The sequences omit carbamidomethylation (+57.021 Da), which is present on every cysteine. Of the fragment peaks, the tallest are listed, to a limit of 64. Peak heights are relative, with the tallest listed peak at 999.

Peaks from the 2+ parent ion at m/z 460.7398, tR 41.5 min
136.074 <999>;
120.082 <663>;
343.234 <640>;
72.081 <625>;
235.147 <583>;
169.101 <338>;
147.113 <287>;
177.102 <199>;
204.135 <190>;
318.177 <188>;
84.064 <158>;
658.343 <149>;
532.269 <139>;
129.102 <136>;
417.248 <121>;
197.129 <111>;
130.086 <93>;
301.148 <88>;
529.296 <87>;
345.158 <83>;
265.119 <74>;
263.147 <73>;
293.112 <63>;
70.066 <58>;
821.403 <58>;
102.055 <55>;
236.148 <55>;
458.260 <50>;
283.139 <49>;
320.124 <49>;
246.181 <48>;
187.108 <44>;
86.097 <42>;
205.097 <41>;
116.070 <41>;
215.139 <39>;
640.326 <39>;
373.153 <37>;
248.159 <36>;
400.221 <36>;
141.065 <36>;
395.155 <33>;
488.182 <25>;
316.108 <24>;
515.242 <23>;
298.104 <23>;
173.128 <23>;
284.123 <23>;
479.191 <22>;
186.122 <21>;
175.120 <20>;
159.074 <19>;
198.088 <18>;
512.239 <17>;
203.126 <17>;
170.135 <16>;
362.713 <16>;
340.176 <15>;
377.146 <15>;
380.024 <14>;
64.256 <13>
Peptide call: VYEADPVK
Probability correct: 0.99
Close rivals: none
PTMs: none; Theoretical neutral mass: 919.4651 Da; Precursor error: -0.1 ppm; Share of listed intensity explained: 49%; Bond coverage: 7 of 7; From protein: Aminopeptidase PepS (pepS, A0A0H2ZQA9); Taxon: Streptococcus pneumoniae; Measured neutral mass: 919.465 Da
Fragment assignments:
136.074  immonium Y
343.234  y3
72.081  immonium V
147.113  y1
658.343  y6
129.102  y1-H2O
197.129  internal-PV
130.086  y1-NH3
529.296  y5
265.119  internal-YE-CO
293.112  internal-YE
70.066  immonium P
821.403  y7
102.055  immonium E
458.260  y4
246.181  y2
640.326  y6-H2O
284.123  internal-ADP

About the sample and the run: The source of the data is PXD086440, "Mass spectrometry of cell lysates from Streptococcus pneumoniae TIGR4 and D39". Species in the dataset: Streptococcus pneumoniae TIGR4 and Streptococcus pneumoniae D39. Enzymatic digestion was performed using trypsin. Spectra were acquired on Q Exactive HF.